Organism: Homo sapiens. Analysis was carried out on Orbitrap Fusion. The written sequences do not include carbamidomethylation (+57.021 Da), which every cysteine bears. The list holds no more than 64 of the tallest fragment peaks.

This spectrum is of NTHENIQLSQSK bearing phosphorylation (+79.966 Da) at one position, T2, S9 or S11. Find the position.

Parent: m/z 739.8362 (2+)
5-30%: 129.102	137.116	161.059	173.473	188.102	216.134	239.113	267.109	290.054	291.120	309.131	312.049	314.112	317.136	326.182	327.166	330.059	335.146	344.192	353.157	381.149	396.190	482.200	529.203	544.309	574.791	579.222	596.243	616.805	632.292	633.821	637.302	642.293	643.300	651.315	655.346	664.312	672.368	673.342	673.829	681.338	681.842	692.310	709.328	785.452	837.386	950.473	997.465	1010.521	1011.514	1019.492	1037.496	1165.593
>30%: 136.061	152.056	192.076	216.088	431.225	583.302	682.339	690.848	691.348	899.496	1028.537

Ion(s) y2 at 314.112 and b9 at 1037.496: match for S11, no match for S9. Evidence: b3 at 353.157, b4 at 482.200 and b7 at 837.386. Fits S11. Does not fit T2. Site assignment: S11 (NTHENIQLSQS(ph)K).

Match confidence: 95%
Fragment ions:
* 129.102 = y1-H2O
* 188.102 = a2
* 216.134 = y2-H3PO4
* 239.113 = TH internal
* 267.109 = HE internal
* 314.112 = y2
* 335.146 = b3-H2O
* 344.192 = y3-H3PO4
* 353.157 = b3
* 381.149 = HEN internal
* 431.225 = y4-H3PO4
* 482.200 = b4
* 529.203 = y4
* 544.309 = y5-H3PO4
* 579.222 = b5-NH3
* 596.243 = b5
* 632.292 = y10^2+
* 633.821 = y11-H3PO4^2+
* 642.293 = y5
* 672.368 = y6-H3PO4
* 681.338 = a6
* 690.848 = prec-H3PO4^2+
* 691.348 = prec-H3PO4^2+ iso1
* 692.310 = b6-NH3
* 709.328 = b6
* 785.452 = y7-H3PO4
* 837.386 = b7
* 899.496 = y8-H3PO4
* 950.473 = b8
* 997.465 = y8
* 1019.492 = b9-H2O
* 1028.537 = y9-H3PO4
* 1037.496 = b9